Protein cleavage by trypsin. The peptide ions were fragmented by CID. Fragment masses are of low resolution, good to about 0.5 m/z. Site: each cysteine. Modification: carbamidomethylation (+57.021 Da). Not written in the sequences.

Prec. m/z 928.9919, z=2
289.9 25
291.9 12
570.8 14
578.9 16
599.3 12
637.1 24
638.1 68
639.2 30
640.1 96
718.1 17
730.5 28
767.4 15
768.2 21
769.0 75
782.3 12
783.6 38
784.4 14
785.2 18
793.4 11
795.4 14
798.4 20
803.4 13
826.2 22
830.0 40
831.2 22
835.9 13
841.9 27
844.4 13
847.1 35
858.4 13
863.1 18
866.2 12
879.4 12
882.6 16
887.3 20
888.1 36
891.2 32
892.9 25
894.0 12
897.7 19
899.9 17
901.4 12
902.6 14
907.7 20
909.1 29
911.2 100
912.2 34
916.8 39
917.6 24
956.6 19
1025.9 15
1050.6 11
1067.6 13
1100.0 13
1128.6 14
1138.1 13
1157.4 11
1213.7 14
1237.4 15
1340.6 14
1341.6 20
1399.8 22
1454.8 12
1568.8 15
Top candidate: VVEMGGAQEILNVLEGAK - 90%
Mods: none
Formula: C80H137N21O27S
Precursor mass error: -1.1 ppm
Share of listed intensity explained: 12%
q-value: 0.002
Precursor neutral mass: 1855.969 Da
Order not shown by the fragments: E3-G5, G6-A7, Q8-E9, N12-V13, L14-K18
Identified fragments: y6-NH3 at 599.3, y7 at 730.5, y16++ at 830.0, y17++ at 879.4, b9 at 901.4, y9 at 956.6, y10-H2O at 1067.6, y11 at 1213.7, b13 at 1340.6, y13 at 1341.6